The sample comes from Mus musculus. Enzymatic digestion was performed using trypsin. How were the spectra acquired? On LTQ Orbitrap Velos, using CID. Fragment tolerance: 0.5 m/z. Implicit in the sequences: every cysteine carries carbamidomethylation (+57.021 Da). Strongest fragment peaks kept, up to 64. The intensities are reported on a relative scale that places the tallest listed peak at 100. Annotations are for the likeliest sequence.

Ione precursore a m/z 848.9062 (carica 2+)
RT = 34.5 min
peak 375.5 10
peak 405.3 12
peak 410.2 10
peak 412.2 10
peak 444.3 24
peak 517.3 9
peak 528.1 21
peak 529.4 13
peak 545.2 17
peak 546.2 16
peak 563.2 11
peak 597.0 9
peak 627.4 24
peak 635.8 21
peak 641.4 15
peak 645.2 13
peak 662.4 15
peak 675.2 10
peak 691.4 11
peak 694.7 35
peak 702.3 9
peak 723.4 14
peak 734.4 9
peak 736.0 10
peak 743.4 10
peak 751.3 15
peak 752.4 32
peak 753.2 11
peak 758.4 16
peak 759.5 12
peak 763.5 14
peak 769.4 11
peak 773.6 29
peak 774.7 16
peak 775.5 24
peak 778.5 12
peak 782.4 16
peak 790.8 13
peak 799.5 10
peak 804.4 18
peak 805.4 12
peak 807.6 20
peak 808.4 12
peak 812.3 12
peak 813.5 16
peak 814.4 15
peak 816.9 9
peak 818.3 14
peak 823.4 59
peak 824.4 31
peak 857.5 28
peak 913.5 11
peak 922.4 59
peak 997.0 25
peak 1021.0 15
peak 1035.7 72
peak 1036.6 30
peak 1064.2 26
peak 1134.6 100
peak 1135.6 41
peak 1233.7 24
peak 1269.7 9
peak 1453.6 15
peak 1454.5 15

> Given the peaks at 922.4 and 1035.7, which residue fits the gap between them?
The residue mass of leucine or isoleucine (L/I) is 113.1, which matches the gap of 113.3.

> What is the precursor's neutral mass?
Take the m/z, subtract 1.00728, multiply what remains by 2, and you get 1695.798 Da.

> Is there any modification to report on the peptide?
Yes, this peptide has oxidation on M3.

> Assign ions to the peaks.
823.4 y7, 922.4 y8 +V, 1035.7 y9 +L, 1134.6 y10 +V, 1233.7 y11 +V, 734.4 y13++ +M(+15.99)S, 563.2 b5, 662.4 b6 +V, 775.5 b7 +L, 1453.6 b13, 545.2 b5-H2O, 758.4 b7-NH3, 857.5 b8-NH3, 412.2 y4-NH3 or y7++, 824.4 y7 13C, 1036.6 y9 13C, 1135.6 y10 13C, 1454.5 b13 13C

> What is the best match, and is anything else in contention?
DNM(+15.99)SVVLVCFSNAPK
Confidence in the match: 99%

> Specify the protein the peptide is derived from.
Protein phosphatase 1B (Ppm1b, P36993), residues 286 to 300.

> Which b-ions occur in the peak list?
b5, b6, b7 and b13.

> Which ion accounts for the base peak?
Ion: y10. m/z: 1134.6. Corresponds to the last 10 residues (VLVCFSNAPK), charge 1+.

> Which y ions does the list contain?
y7, y8, y9, y10, y11 and y13.